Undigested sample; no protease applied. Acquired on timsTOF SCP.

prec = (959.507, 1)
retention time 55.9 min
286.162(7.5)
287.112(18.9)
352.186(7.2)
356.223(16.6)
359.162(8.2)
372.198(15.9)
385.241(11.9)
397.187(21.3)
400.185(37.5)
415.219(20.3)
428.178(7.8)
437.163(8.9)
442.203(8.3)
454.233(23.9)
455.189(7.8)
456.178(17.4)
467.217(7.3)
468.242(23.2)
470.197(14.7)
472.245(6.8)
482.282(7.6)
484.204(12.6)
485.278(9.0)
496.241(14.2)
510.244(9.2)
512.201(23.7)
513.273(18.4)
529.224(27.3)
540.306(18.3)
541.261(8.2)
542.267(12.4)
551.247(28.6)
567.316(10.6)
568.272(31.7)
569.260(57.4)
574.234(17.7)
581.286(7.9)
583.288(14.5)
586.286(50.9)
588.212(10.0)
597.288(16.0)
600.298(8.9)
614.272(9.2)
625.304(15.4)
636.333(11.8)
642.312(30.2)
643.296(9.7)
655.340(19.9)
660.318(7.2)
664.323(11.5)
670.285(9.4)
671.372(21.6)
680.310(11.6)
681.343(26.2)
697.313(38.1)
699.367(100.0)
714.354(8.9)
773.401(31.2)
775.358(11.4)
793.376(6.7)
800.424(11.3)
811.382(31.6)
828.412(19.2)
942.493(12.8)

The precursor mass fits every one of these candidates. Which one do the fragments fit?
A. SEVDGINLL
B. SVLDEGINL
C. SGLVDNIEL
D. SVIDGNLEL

Option: D; peptide: SVIDGNLEL.

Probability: 99%
Annotation: 356.223 [y3-H2O+], 400.185 [internal IDGN], 415.219 [b4+], 454.233 [b5-H2O+], 472.245 [b5+], 568.272 [b6-H2O+], 569.260 [b6-NH3+], 586.286 [b6+], 642.312 [y6-H2O+], 643.296 [y6-NH3+], 660.318 [y6+], 671.372 [a7+], 681.343 [b7-H2O+], 699.367 [b7+], 773.401 [y7+], 800.424 [a8+], 811.382 [b8-NH3+], 828.412 [b8+], 942.493 [precursor-NH3+]